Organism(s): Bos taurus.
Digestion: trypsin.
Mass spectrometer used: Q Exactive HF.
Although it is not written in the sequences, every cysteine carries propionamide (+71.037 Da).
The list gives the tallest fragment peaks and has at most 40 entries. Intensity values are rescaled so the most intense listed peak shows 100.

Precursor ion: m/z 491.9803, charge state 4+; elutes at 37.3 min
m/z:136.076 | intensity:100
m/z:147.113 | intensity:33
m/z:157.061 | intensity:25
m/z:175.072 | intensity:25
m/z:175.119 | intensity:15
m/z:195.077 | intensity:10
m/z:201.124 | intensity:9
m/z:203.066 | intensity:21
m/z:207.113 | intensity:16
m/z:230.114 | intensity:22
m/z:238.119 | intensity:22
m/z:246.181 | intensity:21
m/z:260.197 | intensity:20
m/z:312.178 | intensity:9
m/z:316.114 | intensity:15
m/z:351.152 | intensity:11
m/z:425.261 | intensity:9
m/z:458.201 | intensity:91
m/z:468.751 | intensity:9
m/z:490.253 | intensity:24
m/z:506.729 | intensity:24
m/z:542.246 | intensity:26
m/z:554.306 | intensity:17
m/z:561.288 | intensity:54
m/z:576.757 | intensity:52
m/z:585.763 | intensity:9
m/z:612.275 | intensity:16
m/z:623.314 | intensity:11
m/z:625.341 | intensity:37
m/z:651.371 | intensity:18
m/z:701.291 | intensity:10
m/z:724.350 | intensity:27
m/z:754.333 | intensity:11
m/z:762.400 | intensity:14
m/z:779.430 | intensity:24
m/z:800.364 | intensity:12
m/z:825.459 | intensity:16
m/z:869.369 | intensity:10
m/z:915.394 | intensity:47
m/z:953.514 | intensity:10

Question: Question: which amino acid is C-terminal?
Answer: K, lysine.

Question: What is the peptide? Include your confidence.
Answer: YREDHVDPASAYADEVK, probability 0.99

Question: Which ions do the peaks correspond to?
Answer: imm(Y) 136.076; y1 147.113; y2 246.181; int. ADE 316.114; b5++ 351.152; b7++ 458.201; y4 490.253; b8++ 506.729; b9++ 542.246; y5 561.288; b10-H2O++ 576.757; b10++ 585.763; b11-H2O++ 612.275; y6 724.350; b6 800.364; b7 915.394
Likely interfering peptide: TQYEQSLAELHR/3 at m/z 492.25, with y1 175.119; b2 230.114; y2 312.178; y3 425.261; y4 554.306; y5 625.341; y7 825.459; y8 953.514